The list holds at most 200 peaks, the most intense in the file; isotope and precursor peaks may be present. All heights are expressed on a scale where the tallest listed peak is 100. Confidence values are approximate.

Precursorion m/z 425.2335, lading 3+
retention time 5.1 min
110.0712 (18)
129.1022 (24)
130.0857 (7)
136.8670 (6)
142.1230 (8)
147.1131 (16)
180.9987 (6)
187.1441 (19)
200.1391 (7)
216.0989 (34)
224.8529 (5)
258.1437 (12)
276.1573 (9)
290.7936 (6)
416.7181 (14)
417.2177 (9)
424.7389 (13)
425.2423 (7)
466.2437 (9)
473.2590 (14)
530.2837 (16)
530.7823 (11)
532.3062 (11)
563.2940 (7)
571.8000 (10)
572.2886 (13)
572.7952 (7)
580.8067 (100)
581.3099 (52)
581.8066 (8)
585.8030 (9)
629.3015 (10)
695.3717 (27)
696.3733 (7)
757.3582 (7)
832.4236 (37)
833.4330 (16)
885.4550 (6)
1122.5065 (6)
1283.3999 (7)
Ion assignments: 147.1131 (y1) | 276.1573 (y2) | 532.3062 (y4) | 695.3717 (y5) | 832.4236 (y6) | 416.7181 (y6++) | 473.2590 (y7++) | 530.2837 (y8++) | 580.8067 (y9++) | 129.1022 (y1-H2O) | 130.0857 (y1-NH3) | 258.1437 (y2-H2O) | 571.8000 (y9-H2O++) | 572.2886 (y9-NH3++) | 187.1441 (a2) | 216.0989 (int(TN)) | 466.2437 (int(TNIH)) | 110.0712 (imm(H)) | 417.2177 (y6++ 13C) | 530.7823 (y8++ 13C) | 572.7952 (y9-NH3++ 13C) | 581.3099 (y9++ 13C) | 581.8066 (y9++ 13C2) | 696.3733 (y5 13C) | 833.4330 (y6 13C)
Possible identities:
* ITNIHYQKEK [almost certain]
PTMs: none
Mass error: -3.1 ppm
Share of listed intensity explained: 82%
Protein match: Glucose-1-phosphate adenylyltransferase subunit GlgD (glgD, A0A4P9C804)
Residues: 175-184
Precursor neutral mass: 1272.679 Da
Order not shown by the fragments: Q7-K8

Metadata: The sample comes from Eubacterium maltosivorans. Sample details: material: cells; medium: basal medium with 2.5 g/L peptone and 2.5 g/L yeast extract; treatment: betaine; dose: 20 mM; time: late exponential phase. Proteolysis was carried out with trypsin. Acquisition details: instrument Orbitrap Exploris 480, fragmentation HCD.